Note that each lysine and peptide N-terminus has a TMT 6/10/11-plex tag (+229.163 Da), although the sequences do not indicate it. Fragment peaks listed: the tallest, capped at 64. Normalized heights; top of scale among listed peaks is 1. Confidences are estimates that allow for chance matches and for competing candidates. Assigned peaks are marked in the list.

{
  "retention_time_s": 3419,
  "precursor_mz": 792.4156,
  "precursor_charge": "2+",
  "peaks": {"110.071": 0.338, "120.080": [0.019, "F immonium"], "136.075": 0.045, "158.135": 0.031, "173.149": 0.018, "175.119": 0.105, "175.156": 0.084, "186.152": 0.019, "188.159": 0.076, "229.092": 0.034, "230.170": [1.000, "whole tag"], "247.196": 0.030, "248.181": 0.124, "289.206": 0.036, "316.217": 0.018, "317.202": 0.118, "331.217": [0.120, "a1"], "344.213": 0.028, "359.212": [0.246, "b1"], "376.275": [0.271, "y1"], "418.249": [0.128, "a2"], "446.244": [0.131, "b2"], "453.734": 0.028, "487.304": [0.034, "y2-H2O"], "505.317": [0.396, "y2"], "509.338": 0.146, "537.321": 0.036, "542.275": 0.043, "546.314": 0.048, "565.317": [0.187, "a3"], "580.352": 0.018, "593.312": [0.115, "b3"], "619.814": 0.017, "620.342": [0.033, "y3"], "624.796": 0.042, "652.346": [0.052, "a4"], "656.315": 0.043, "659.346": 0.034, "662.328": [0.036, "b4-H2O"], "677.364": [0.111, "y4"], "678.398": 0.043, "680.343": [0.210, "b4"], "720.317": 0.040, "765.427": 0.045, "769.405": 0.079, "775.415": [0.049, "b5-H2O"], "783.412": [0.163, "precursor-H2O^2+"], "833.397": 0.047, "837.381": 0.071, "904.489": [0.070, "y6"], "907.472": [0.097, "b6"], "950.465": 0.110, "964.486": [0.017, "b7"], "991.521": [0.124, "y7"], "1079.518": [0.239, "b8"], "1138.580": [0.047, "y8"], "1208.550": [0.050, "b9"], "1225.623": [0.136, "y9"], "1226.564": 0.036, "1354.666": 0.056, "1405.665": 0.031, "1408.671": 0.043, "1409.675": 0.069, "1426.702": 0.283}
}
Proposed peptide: ESFSINGDEK
Confidence: fairly high
Alternatives: -
Mods: only the fixed ones; Molecular formula: C63[13C]8H112N14[15N]2O24; Cleavages seen: 8 of 9; From protein: Rhomboid-like protease (PF3D7_0506900, Q8I433); Species: Plasmodium falciparum; Residues whose order the peaks leave open: I5-N6

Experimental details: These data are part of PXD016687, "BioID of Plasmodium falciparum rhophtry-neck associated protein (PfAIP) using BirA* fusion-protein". Organism of origin: Plasmodium falciparum. Experimental condition: material: schizont-infected erythrocytes; genotype: PfAIP-2xFKBP-GFP with mCherry-FRB-BirA* ligase; extract: streptavidin enrichment of biotinylated proteins; method: TMT labelling, nanoLC-MS/MS Q Exactive Plus, positive DDA; mixed samples: rapalog-treated and untreated. Protease: trypsin.